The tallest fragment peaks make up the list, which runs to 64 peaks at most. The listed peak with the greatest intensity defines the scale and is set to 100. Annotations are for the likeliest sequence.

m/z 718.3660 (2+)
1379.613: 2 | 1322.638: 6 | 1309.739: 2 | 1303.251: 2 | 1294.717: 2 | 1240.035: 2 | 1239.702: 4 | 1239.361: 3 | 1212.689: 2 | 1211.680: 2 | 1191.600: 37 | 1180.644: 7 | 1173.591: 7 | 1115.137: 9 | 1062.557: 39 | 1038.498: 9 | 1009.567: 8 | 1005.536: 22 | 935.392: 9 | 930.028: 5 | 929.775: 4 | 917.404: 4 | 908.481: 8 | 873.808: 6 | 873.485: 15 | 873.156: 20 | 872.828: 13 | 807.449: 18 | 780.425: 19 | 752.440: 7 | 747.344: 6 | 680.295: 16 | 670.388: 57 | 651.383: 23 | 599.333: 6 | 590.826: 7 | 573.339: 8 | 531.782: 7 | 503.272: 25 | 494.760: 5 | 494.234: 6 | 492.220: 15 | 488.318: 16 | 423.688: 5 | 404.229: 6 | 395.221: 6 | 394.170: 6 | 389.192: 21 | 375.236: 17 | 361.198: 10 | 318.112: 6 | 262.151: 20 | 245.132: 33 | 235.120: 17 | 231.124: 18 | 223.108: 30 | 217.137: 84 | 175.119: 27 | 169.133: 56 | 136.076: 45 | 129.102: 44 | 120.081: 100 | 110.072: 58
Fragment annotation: y1 +R = 175.119, y2 +S = 262.151, y3 +L = 375.236, y4 +L = 488.318, y5 +Y = 651.383, y6 +E = 780.425, y7 +Q = 908.481, y8 +P = 1005.536, y8 2+ = 503.272, y9 +G = 1062.557, y9 2+ = 531.782, y10 +E = 1191.600, y11 +M = 1322.638, b2 +IM = 245.132, y8-NH3 2+ = 494.760, y10-H2O = 1173.591, a2 = 217.137, internal-MEG = 318.112, imm(Y) = 136.076
Top hit: IMEGPQEYLLSR (confident, 99%)
Error: -0.2 ppm
Bond coverage: 11 of 11
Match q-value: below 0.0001
Source protein: DNA-directed RNA polymerase I subunit RPA34 (Polr1g, Q76KJ5)
Position in protein: 117-128
Order taken from the database: none

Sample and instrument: Sample origin: Mus musculus. Sample conditions: material: nuclear extract; extract: GFP-trap immunoprecipitate. Protein cleavage by trypsin. Data were collected with HCD fragmentation on Q Exactive HF-X.